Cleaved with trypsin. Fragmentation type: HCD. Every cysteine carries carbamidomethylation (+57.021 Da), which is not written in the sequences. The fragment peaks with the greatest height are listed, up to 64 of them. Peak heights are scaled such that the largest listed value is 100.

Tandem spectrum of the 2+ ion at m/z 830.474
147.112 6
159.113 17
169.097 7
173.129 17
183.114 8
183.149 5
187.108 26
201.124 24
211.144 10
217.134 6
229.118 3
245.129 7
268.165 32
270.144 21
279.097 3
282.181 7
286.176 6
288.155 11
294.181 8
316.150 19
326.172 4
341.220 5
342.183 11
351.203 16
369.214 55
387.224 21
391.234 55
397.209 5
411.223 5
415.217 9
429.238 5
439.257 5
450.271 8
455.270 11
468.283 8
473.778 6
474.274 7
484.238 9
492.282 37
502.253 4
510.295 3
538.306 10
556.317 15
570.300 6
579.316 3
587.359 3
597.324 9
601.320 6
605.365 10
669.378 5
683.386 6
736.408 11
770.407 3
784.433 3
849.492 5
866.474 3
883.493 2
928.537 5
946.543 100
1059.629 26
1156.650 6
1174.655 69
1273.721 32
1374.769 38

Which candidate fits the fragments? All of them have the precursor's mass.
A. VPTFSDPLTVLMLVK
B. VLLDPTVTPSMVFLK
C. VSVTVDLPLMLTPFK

C, sequence VSVTVDLPLMLTPFK. The matched b and y ions number 1 for A, 1 for B and 17 for C.

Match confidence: 99%
Fragment assignments: 147.112 (y1) | 294.181 (y2) | 391.234 (y3) | 492.282 (y4) | 605.365 (y5) | 736.408 (y6) | 849.492 (y7) | 946.543 (y8) | 473.778 (y8(2+)) | 1059.629 (y9) | 1174.655 (y10) | 1273.721 (y11) | 1374.769 (y12) | 187.108 (b2) | 286.176 (b3) | 387.224 (b4) | 601.320 (b6) | 474.274 (y4-H2O) | 587.359 (y5-H2O) | 928.537 (y8-H2O) | 1156.650 (y10-H2O) | 579.316 (y10-NH3(2+)) | 169.097 (b2-H2O) | 268.165 (b3-H2O) | 369.214 (b4-H2O) | 468.283 (b5-H2O) | 159.113 (a2) | 173.129 (int(VT-CO)) | 183.114 (int(VT-H2O)) | 183.149 (int(LP-CO)) | 201.124 (int(VT)) | 211.144 (int(LP)) | 217.134 (int(PF-CO)) | 229.118 (int(DL)) | 245.129 (int(PF)) | 270.144 (int(SVT-H2O)) | 288.155 (int(SVT)) | 316.150 (int(TVD)) | 326.172 (int(DLP)) | 342.183 (int(PLM)) | 415.217 (int(VTVD)) | 439.257 (int(DLPL)) | 455.270 (int(LPLM)) | 556.317 (int(PLMLT))